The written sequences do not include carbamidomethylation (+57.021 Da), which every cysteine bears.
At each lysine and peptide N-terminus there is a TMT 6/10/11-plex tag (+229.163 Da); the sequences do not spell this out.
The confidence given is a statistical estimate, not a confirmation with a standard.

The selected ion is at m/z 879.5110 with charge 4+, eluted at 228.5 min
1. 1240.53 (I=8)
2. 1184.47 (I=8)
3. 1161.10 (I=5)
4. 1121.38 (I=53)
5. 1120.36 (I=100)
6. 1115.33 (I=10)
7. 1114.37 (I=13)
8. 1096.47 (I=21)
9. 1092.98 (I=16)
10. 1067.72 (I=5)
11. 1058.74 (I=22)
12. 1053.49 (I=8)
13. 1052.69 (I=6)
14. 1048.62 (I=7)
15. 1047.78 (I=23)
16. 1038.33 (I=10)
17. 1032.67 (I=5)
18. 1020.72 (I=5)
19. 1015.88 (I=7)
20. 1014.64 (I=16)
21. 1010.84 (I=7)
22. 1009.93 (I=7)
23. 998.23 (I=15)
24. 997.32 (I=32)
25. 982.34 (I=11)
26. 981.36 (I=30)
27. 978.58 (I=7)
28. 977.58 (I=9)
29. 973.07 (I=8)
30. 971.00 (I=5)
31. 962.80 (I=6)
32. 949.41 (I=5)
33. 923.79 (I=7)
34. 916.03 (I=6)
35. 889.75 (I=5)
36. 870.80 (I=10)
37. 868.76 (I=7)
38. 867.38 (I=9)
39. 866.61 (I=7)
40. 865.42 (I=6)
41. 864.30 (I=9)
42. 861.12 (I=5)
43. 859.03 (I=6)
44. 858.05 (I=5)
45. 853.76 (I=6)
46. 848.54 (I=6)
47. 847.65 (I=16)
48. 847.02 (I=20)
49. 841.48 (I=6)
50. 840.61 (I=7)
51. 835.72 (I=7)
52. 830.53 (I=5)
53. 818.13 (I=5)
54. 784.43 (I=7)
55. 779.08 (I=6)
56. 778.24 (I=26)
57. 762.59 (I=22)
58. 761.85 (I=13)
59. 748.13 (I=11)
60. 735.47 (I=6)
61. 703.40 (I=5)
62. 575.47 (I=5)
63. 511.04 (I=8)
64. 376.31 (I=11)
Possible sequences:
1. IQTYLESTKPIIDLYEEMGKVK, 99%
Calculated monoisotopic mass: 3514.0180 Da; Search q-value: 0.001; Organism: Rattus norvegicus; Measured neutral mass: 3514.015 Da
Ion assignments:
m/z 376.31: y1
m/z 889.75: y4
m/z 1020.72: y5
m/z 511.04: y5(2+)
m/z 575.47: y6(2+)
m/z 997.32: y13(2+)
m/z 847.02: y16(3+)
m/z 735.47: b4
m/z 977.58: b6
m/z 761.85: b9(2+)
m/z 867.38: b11(2+)
m/z 923.79: b12(2+)
m/z 981.36: b13(2+)
m/z 830.53: b5-H2O
m/z 778.24: y9(2+) or y14-H2O(3+)
m/z 978.58: b6+i

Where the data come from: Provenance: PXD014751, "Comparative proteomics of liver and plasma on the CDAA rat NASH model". Biological source: Rattus norvegicus. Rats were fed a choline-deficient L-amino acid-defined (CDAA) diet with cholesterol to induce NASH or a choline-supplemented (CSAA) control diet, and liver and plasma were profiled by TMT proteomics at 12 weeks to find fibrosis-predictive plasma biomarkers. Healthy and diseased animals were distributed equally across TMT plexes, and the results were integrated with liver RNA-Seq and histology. The sample: strain: Han Wistar (RjHan:WI); time: 12 weeks on diet; diet: CDAA and CSAA animals mixed in one TMT plex. The protein sample was treated with trypsin for digestion. The instrument was Orbitrap Fusion Lumos, and the fragmentation method was CID. The fragment scans are low resolution (about ±0.5 m/z).